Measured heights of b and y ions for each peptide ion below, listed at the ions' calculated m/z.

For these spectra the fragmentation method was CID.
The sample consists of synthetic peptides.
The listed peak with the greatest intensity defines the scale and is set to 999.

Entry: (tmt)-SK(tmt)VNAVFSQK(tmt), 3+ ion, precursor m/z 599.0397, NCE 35
188.642,10 y1++
296.187,10 y3++
317.202,20 b1
337.734,40 b2++
376.276,370 y1
387.268,50 b3++
419.255,10 y5++
444.289,370 b4++
454.774,20 y6++
479.808,609 b5++
504.334,140 y2
511.795,30 y7++
529.342,999 b6++
561.329,50 y8++
591.366,210 y3
602.876,90 b7++
646.392,130 b8++
674.460,80 b2
710.422,150 b9++
738.435,490 y4
739.958,240 y9++
773.529,30 b3
837.503,90 y5
887.571,20 b4
908.540,50 y6
958.609,30 b5
1022.583,40 y7
1057.677,50 b6
1204.745,20 b7

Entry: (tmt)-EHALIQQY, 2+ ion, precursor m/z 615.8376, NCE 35
182.081,10 y1
310.140,100 y2
340.700,90 b4++
359.213,20 b1
397.242,90 b5++
438.198,70 y3
461.271,370 b6++
496.272,60 b2
525.301,999 b7++
551.282,50 y4
567.309,110 b3
664.366,20 y5
680.393,360 b4
735.404,20 y6
793.477,769 b5
872.462,10 y7
921.536,440 b6

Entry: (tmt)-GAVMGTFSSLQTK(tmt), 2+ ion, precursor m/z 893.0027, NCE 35
287.192,160 b1
358.229,609 b2
376.276,410 y1
457.297,899 b3
477.323,529 y2
570.827,20 y8++
588.338,799 b4
605.382,509 y3
645.359,290 b5
718.466,440 y4
746.407,470 b6
749.910,10 y12++
805.498,450 y5
980.507,310 b8
1039.599,470 y7
1067.539,280 b9
1140.646,290 y8
1180.623,300 b10
1197.668,999 y9
1308.682,410 b11
1328.708,899 y10
1409.730,280 b12
1427.777,410 y11
1498.814,70 y12

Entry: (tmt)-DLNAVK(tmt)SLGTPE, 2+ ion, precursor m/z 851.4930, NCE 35
245.113,10 y2
345.197,50 b1
458.281,20 b2
550.347,90 b6++
572.324,50 b3
593.863,130 b7++
643.361,60 b4
650.405,170 b8++
678.916,330 b9++
729.440,999 b10++
742.430,80 b5
777.966,20 b11++
960.556,70 y7
1059.625,30 y8
1099.688,40 b6
1130.662,30 y9
1186.720,20 b7
1244.705,30 y10
1299.804,20 b8
1356.825,20 b9
1357.789,50 y11
1457.873,50 b10

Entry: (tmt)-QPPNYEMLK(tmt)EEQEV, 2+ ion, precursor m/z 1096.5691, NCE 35
358.229,120 b1
455.282,10 b2
666.377,30 b4
763.884,480 y10++
780.436,80 b9++
829.441,10 b5
844.958,100 b10++
869.432,30 y12++
909.479,210 b11++
917.958,999 y13++
958.483,50 b6
973.508,70 b12++
990.531,80 y6
1038.030,250 b13++
1103.615,30 y7
1202.608,40 b8
1234.655,80 y8
1363.698,40 y9
1526.761,30 y10
1640.804,10 y11
1737.857,30 y12
1817.951,20 b11
1834.909,250 y13
1946.009,10 b12

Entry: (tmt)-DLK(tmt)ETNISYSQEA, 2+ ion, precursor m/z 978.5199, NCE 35
345.197,120 b1
434.188,20 y4
458.281,30 b2
580.340,260 b6++
597.251,20 y5
636.882,320 b7++
680.398,410 b8++
684.284,20 y6
761.930,360 b9++
797.368,30 y7
805.445,300 b10++
815.539,90 b3
869.475,659 b11++
911.411,90 y8
933.996,999 b12++
944.582,130 b4
1045.629,50 b5
1159.672,160 b6
1272.756,290 b7
1359.788,120 b8
1498.759,20 y11
1522.852,100 b9
1609.884,50 b10
1611.843,90 y12

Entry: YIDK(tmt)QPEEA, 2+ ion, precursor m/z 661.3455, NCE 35
219.098,10 y2
277.155,30 b2
392.182,40 b3
439.253,30 b5++
445.193,729 y4
487.779,30 b6++
523.272,80 y7++
552.300,260 b7++
573.251,210 y5
579.814,30 y8++
616.822,989 b8++
749.440,180 b4
877.498,999 b5
930.509,60 y6
1045.536,150 y7
1103.593,50 b7

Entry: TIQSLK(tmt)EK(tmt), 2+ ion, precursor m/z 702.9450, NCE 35
343.198,20 b3
376.276,629 y1
430.230,90 b4
450.789,70 b6++
488.334,130 y4++
505.318,260 y2
515.311,120 b7++
531.850,529 y5++
543.314,70 b5
595.879,999 y6++
652.421,280 y7++
862.576,320 y3
900.572,240 b6
975.660,170 y4
1029.614,340 b7
1062.692,230 y5
1190.751,50 y6

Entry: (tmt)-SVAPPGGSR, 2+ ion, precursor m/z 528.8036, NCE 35
175.119,150 y1
188.601,20 y4++
262.151,20 y2
285.653,20 y6++
317.202,250 b1
319.172,20 y3
370.706,30 y8++
376.194,40 y4
416.271,400 b2
473.247,90 y5
487.308,999 b3
570.299,490 y6
584.361,80 b4
641.337,370 y7
681.413,10 b5
738.435,120 b6
740.405,280 y8
795.456,120 b7
882.488,240 b8

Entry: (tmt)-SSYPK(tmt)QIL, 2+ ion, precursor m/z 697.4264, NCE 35
317.202,60 b1
404.234,120 b2
511.308,180 b5++
539.329,140 y7++
567.298,220 b3
575.337,999 b6++
631.879,629 b7++
664.350,20 b4
730.502,30 y4
827.555,470 y5
990.619,110 y6
1021.608,20 b5
1077.651,130 y7

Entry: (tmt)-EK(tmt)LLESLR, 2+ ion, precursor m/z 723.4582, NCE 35
288.203,53 y2
359.213,170 b1
375.235,691 y3
471.823,223 b4++
504.278,85 y4
536.344,500 b5++
544.355,797 y7++
579.860,786 b6++
617.362,149 y5
636.402,733 b7++
716.471,117 b2
730.446,128 y6
829.555,202 b3
942.639,308 b4
1071.681,999 b5
1087.704,234 y7
1158.714,213 b6
1271.797,414 b7

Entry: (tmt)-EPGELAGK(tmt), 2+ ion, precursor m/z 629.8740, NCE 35
359.213,490 b1
376.276,60 y1
433.297,150 y2
450.771,60 y7++
456.266,20 b2
504.334,150 y3
513.287,30 b3
617.418,150 y4
642.330,110 b4
746.461,40 y5
755.414,70 b5
803.482,40 y6
826.451,60 b6
883.472,30 b7
900.535,999 y7

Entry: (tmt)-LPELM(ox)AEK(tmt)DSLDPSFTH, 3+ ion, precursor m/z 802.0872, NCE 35
257.124,10 y2
343.254,40 b1
569.350,20 b3
588.278,310 y5
682.434,20 b4
688.356,30 y10++
693.907,30 b8++
703.305,30 y6
751.420,110 b9++
752.878,30 y11++
788.396,50 y12++
829.469,10 b5
851.479,60 b11++
861.914,10 y13++
900.506,30 b6
903.421,30 y8
908.992,999 b12++
918.456,20 y14++
957.518,20 b13++
982.977,30 y15++
1001.034,40 b14++
1018.448,10 y9
1029.549,20 b7
1031.504,70 y16++
1074.569,50 b15++
1125.092,120 b16++

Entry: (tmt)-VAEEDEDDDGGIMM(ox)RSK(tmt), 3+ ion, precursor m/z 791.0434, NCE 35
562.810,999 y8++
620.323,428 y9++
677.836,428 y10++
773.388,571 b5
1017.457,285 b7
1021.946,285 y16++
1132.484,285 b8
1247.511,714 b9